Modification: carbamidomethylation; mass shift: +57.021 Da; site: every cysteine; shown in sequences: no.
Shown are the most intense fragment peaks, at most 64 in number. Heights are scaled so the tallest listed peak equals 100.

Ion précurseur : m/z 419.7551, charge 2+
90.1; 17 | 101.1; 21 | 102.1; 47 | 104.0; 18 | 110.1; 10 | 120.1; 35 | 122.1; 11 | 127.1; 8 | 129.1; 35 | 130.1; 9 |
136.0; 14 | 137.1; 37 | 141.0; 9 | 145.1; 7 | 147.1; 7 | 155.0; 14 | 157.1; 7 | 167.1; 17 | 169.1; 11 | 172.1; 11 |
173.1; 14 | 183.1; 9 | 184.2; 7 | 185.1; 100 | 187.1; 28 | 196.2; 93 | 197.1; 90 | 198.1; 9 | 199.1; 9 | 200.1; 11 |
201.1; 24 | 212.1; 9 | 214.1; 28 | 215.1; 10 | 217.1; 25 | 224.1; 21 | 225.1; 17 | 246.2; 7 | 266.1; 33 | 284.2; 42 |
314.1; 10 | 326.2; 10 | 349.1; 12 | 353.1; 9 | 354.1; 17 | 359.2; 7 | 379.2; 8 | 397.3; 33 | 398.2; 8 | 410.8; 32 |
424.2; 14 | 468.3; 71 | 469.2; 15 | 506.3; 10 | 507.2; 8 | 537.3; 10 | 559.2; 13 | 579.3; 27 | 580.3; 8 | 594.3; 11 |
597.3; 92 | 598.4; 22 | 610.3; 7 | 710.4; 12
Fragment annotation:
m/z 101.1: a1
m/z 167.1: y1-H2O
m/z 185.1: y1
m/z 214.1: a2
m/z 224.1: b2-H2O
m/z 266.1: y2-H2O
m/z 284.2: y2
m/z 353.1: b3-H2O
m/z 354.1: b3-NH3
m/z 397.3: y3
m/z 398.2: y3 iso1
m/z 410.8: precursor-H2O^2+
m/z 424.2: b4-H2O
m/z 468.3: y4
m/z 469.2: y4 iso1
m/z 537.3: b5-H2O
m/z 579.3: y5-H2O
m/z 597.3: y5
m/z 598.4: y5 iso1
m/z 710.4: y6
ID: QLEAIVR[+10.0083] (0.99)
PTMs: a heavy SILAC label on R7; Monoisotopic mass: 837.4948 Da; Matched intensity: 45%; Protein: DNA replication licensing factor MCM5 (MCM5, P33992); Protein's organism: Homo sapiens

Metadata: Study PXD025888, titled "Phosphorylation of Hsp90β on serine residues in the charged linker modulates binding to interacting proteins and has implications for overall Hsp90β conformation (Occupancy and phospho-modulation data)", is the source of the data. The sample derives from Homo sapiens. For these measurements the instrument was Orbitrap Fusion. Fragments were measured at unit resolution, so match them within 0.5 m/z.